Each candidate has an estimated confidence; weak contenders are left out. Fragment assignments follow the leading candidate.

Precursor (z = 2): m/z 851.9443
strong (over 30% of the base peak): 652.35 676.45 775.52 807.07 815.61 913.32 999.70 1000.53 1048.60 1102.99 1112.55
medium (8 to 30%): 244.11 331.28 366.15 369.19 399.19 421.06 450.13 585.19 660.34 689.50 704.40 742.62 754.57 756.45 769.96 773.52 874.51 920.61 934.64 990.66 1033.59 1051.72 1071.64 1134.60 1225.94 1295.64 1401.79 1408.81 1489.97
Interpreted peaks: 244.11 = y2; 331.28 = b3; 450.13 = a4; 652.35 = y5; 676.45 = a6; 704.40 = b6; 920.61 = b8-18; 999.70 = y8; 1033.59 = b9-18; 1051.72 = b9; 1112.55 = y9; 1134.60 = b10-18; 1225.94 = y10
Potential peptides:
1) LGC(+57.02)FLIFSLTC(+57.02)FPK (probable)
Modified residues: carbamidomethylation on C3 and carbamidomethylation on C11 | Chemical formula: C81H123N17O19S2 | Calculated mass: 1701.8623 Da | Intensity explained: 37% | Protein: Gim5A protein, putative (CGC20_14885, A0A3Q8IVG4) | Protein's organism: Leishmania donovani | Measured neutral mass: 1701.874 Da | Order not fixed by the main ion series: L1-C3, F7-L9, T10-F12, P13-K14

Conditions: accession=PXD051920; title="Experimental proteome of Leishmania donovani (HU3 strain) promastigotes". Species sampled: Leishmania donovani. Recorded for this sample: strain: HU3; material: promastigote cells; time: mid-logarithmic growth phase; medium: RPMI with 10% fetal bovine serum and hemin. Proteins were cut into peptides with trypsin. Data were collected on LTQ Orbitrap Velos. The fragment scans are low resolution (about ±0.5 m/z).